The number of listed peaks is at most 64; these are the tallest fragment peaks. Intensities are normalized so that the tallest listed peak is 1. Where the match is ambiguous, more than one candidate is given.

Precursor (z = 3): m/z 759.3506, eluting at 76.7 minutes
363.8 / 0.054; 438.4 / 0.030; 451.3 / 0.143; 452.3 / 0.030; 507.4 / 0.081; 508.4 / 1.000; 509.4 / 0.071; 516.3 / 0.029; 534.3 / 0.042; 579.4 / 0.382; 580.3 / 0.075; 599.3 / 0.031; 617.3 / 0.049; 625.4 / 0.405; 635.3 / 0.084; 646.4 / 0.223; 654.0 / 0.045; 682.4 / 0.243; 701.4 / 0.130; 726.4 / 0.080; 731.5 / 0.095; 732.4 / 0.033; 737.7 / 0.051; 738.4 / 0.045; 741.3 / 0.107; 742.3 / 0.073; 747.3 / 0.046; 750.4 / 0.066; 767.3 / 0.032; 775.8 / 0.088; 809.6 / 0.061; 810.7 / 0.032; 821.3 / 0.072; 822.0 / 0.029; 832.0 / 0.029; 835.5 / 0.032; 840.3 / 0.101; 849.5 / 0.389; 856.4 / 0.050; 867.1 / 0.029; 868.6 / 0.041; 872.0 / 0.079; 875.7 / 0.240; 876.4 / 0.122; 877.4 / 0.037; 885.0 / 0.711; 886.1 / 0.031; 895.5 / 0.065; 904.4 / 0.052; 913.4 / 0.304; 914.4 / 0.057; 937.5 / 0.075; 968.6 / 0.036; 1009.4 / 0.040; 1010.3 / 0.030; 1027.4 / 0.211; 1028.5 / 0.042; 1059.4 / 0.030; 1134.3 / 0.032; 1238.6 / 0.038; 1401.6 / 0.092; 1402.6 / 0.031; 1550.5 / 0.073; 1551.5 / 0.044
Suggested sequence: TSTIMTDYNPNYC[+45.9877]FAGK[+304.2071] (confident, 99%)
PTMs: methylthio (MMTS) blocking on C13 and a TMTpro tag on K17 | Elemental formula: C93[13C]7H151N21[15N]2O31S3 | Theoretical neutral mass: 2275.0284 Da | Precursor error: +0.7 ppm | Intensity explained: 76% | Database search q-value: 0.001 | Protein match: ALK tyrosine kinase receptor (ALK, Q9UM73) | Location: 1085-1101 | Observed mass: 2275.030 Da
Ion assignments:
  508.4 y2
  885.0 b15++
  625.4 y8++
  849.5 b14++
  579.4 y3
  913.4 b8 or b16++
  682.4 y9++
  1027.4 b9
  451.3 y1
  701.4 b12++
  840.3 b14-H2O++
  1401.6 b12
  775.8 b13++
  635.3 b6
  726.4 y4
  872.0 y12++
  580.3 y3 M+1
  937.5 y13++
  1550.5 b13
  821.3 y11++
  509.4 y2 M+1
  750.4 b7
  895.5 b8-H2O
  363.8 y4++
  904.4 b16-H2O++
  617.3 b6-H2O
  1551.5 b13 M+1
  1028.5 b9 M+1
  534.3 b5
  1009.4 b9-H2O
  1238.6 b11
  1402.6 b12 M+1
  1010.3 b9-H2O M+1
  452.3 y1 M+1
  438.4 y5++
  516.3 b5-H2O

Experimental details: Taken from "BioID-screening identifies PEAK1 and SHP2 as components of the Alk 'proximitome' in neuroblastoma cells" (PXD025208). Sample source (organism): Homo sapiens. Streptavidin pull-down of biotinylated proteins, on-bead LysC/trypsin digestion, TMTpro 16-plex labelling, high-pH reversed-phase fractionation into 5 fractions; nanoLC C18 on Orbitrap Fusion Lumos, SPS-MS3 reporter quantitation. Conditions of this sample: strain: neuroblastoma cell line expressing inducible ALK-BirA*; material: cells; extract: streptavidin pull-down of biotinylated proteins. The peptides result from digestion with trypsin. The mass spectrometer used was Orbitrap Fusion Lumos, with CID as the fragmentation method. Fragments were measured at unit resolution, so match them within 0.5 m/z.